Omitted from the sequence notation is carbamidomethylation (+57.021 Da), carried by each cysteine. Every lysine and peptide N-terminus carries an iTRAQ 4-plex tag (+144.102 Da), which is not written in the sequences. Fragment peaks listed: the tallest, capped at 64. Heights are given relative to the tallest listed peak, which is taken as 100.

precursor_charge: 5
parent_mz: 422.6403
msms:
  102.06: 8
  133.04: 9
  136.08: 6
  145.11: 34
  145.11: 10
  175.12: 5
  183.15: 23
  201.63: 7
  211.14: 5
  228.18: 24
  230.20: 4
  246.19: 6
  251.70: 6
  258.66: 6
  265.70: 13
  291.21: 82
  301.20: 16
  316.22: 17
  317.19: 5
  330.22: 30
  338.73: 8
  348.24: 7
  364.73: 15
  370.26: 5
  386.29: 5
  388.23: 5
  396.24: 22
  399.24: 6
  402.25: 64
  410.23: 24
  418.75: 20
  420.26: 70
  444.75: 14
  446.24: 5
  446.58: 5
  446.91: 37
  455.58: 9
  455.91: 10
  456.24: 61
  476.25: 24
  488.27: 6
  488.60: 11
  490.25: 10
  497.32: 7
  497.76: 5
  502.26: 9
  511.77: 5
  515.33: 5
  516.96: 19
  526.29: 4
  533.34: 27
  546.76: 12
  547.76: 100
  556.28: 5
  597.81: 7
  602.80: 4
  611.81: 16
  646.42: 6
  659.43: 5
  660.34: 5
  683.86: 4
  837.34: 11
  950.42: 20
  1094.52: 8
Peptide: LKECCDKPLLEK - strong
Calculated monoisotopic mass: 2108.1821 Da; Share of listed intensity explained: 60%; Source protein: Albumin (ALB, P02769); Species: Bos taurus; Neutral mass: 2108.165 Da; Residues the ladder does not order: L1-K2
Marked peaks: {"imm(E)": 102.06, "imm(C(cam))": 133.04, "cleaved tag": 145.11, "int. PL-CO": 183.15, "y2-H2O 2+": 201.63, "int. PL": 211.14, "a1": 230.20, "y3-NH3 2+": 258.66, "b2 2+": 265.70, "y1": 291.21, "b3 2+": 330.22, "int. KP": 370.26, "int. DK": 388.23, "y2-H2O": 402.25, "b4 2+": 410.23, "y2": 420.26, "b7 3+": 456.24, "b8 3+": 488.60, "b5 2+": 490.25, "y3-H2O": 515.33, "b9 3+": 526.29, "y3": 533.34, "b6 2+": 547.76, "y4": 646.42, "b3": 659.43, "b7 2+": 683.86, "b6": 1094.52}

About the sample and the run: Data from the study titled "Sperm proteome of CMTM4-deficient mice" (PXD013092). Sample from Mus musculus. Protein cleavage by trypsin. The peptides were measured on Q Exactive.